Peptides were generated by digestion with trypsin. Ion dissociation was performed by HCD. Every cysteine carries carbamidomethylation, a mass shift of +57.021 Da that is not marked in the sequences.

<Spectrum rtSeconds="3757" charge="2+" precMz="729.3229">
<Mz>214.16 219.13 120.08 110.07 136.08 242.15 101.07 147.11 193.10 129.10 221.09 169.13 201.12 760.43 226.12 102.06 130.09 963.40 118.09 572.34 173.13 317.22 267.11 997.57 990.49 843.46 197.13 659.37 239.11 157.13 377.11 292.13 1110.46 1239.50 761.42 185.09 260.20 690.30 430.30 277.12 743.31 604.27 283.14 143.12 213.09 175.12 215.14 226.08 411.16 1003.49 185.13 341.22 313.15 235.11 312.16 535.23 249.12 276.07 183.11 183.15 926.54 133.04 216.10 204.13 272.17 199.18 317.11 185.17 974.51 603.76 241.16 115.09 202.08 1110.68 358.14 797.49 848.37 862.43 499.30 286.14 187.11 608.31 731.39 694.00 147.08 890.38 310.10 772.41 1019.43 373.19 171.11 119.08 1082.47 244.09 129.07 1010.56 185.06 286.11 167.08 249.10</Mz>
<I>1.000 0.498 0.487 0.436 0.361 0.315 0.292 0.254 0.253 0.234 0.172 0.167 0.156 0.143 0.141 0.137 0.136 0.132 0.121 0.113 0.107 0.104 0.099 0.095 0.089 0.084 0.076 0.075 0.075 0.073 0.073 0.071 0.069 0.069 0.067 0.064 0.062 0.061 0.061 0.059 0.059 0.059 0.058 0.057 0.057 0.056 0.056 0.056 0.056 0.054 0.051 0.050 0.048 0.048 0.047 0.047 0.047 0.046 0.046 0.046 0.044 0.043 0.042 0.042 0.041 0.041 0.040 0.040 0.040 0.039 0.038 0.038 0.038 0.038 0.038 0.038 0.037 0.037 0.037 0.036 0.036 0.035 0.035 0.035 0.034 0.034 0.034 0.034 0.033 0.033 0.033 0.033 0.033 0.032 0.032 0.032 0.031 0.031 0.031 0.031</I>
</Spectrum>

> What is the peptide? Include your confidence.
GYAFNHSADFETV - confident

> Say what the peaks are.
y1+ 118.09
y2+ 219.13
b2+ 221.09
b3+ 292.13
b6+ 690.30
b8+ 848.37
b9+ 963.40
b10+ 1110.46
b11+ 1239.50
y2-H2O+ 201.12
b5-H2O+ 535.23
a2+ 193.10
a10+ 1082.47
internal-HSAD 411.16
imm. E 102.06
imm. H 110.07
imm. F 120.08
imm. Y 136.08

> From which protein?
Actin-related protein 2 (ACTR2, P61160, Homo sapiens), residues 201 to 213; the same sequence is also encoded elsewhere (other genes: 2).

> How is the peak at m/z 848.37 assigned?
m/z 848.37 is b8+: the first 8 residues (GYAFNHSA), charge 1+.

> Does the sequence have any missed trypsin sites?
None were missed.

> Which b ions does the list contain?
b2, b3, b6, b8, b9, b10 and b11.